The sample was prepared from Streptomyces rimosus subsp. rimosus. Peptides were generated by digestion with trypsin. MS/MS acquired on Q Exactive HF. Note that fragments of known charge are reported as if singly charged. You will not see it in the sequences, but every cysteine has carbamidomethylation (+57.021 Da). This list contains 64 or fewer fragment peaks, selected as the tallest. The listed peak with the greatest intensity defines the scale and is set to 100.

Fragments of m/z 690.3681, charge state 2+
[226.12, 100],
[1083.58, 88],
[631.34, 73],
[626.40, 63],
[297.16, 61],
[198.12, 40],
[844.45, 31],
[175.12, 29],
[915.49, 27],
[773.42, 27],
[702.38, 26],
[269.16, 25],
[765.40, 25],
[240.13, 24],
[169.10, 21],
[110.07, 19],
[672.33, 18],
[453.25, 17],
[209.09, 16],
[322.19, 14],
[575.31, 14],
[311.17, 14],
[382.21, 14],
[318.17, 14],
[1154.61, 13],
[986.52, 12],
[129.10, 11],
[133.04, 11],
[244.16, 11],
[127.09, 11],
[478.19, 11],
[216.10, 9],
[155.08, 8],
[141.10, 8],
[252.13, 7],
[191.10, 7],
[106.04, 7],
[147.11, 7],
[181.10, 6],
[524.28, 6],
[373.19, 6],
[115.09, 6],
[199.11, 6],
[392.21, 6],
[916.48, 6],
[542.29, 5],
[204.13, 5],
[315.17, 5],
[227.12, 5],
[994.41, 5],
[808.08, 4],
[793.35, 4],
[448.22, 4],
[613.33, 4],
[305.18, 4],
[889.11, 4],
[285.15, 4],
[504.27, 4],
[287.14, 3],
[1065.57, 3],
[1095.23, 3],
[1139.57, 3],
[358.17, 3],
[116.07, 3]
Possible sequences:
1. [Delta:H(2)C(2)]-QAAPAAAAAPAASGTK, probability 0.90
Calculated mass: 1378.7205 Da; Bonds covered: 12 of 15; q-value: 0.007; Source protein: Dihydrolipoamide acetyltransferase component of pyruvate dehydrogenase complex (dlaT, A0ABY3Z7Y8); Protein's organism: Streptomyces rimosus
Peak assignments:
[226.12, 100] <b2>,
[1083.58, 88] <y13>,
[631.34, 73] <y7>,
[626.40, 63] <?>,
[297.16, 61] <b3>,
[198.12, 40] <a2>,
[844.45, 31] <y10>,
[175.12, 29] <?>,
[915.49, 27] <y11>,
[773.42, 27] <y9>,
[702.38, 26] <y8>,
[269.16, 25] <a3>,
[765.40, 25] <?>,
[240.13, 24] <int AAP>,
[169.10, 21] <int AP>,
[110.07, 19] <?>,
[672.33, 18] <?>,
[453.25, 17] <int PAAAAA>,
[209.09, 16] <b2-NH3>,
[322.19, 14] <?>,
[575.31, 14] <?>,
[311.17, 14] <int AAPA>,
[382.21, 14] <int PAAAA>,
[318.17, 14] <?>,
[1154.61, 13] <y14>,
[986.52, 12] <y12>,
[129.10, 11] <y1-H2O>,
[133.04, 11] <?>,
[244.16, 11] <?>,
[127.09, 11] <a1>,
[478.19, 11] <?>,
[216.10, 9] <int ASG>,
[155.08, 8] <b1>,
[141.10, 8] <int AP-CO>,
[252.13, 7] <?>,
[191.10, 7] <?>,
[106.04, 7] <?>,
[147.11, 7] <y1>,
[181.10, 6] <?>,
[524.28, 6] <?>,
[373.19, 6] <?>,
[115.09, 6] <?>,
[199.11, 6] <?>,
[392.21, 6] <y4>,
[916.48, 6] <?>,
[542.29, 5] <y13 2+>,
[204.13, 5] <?>,
[315.17, 5] <?>,
[227.12, 5] <b2 isotope>,
[994.41, 5] <?>,
[808.08, 4] <?>,
[793.35, 4] <?>,
[448.22, 4] <b5-NH3>,
[613.33, 4] <y15 2+>,
[305.18, 4] <y3>,
[889.11, 4] <?>,
[285.15, 4] <int AAAA>,
[504.27, 4] <?>,
[287.14, 3] <int AASG>,
[1065.57, 3] <y13-H2O>,
[1095.23, 3] <?>,
[1139.57, 3] <?>,
[358.17, 3] <?>,
[116.07, 3] <?>